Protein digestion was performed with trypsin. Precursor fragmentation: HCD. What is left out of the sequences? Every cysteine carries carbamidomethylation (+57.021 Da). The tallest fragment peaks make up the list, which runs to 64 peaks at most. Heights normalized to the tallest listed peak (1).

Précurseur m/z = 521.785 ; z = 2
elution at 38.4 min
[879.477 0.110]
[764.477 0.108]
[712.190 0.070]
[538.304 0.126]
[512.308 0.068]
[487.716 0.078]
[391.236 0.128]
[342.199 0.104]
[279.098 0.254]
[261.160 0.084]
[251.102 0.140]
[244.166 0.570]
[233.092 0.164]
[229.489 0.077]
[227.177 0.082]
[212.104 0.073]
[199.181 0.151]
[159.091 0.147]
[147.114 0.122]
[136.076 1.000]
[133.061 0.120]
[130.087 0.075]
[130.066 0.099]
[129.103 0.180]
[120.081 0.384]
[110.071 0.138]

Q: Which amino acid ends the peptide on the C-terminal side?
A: Residue: lysine (K).

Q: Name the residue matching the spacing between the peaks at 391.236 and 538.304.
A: Peak-to-peak difference 147.068; matches phenylalanine (F), residue mass 147.068.

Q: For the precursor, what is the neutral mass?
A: It comes to 1041.555 Da, via (m/z − 1.00728) × 2.

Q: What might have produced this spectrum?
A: YDLIFFPK [very strong]

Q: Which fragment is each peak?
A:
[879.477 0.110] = unassigned
[764.477 0.108] = y6
[712.190 0.070] = unassigned
[538.304 0.126] = y4
[512.308 0.068] = unassigned
[487.716 0.078] = unassigned
[391.236 0.128] = y3
[342.199 0.104] = unassigned
[279.098 0.254] = b2
[261.160 0.084] = internal-IF
[251.102 0.140] = a2
[244.166 0.570] = y2
[233.092 0.164] = unassigned
[229.489 0.077] = unassigned
[227.177 0.082] = internal-LI
[212.104 0.073] = unassigned
[199.181 0.151] = internal-LI-CO
[159.091 0.147] = unassigned
[147.114 0.122] = y1
[136.076 1.000] = immonium Y
[133.061 0.120] = unassigned
[130.087 0.075] = y1-NH3
[130.066 0.099] = unassigned
[129.103 0.180] = y1-H2O
[120.081 0.384] = immonium F
[110.071 0.138] = unassigned

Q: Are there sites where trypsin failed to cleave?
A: Zero missed sites.

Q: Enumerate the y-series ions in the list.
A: y1, y2, y3, y4 and y6.

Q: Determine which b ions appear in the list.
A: b2.

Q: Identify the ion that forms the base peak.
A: mz=136.076; ion=immonium Y; description=the immonium ion of tyrosine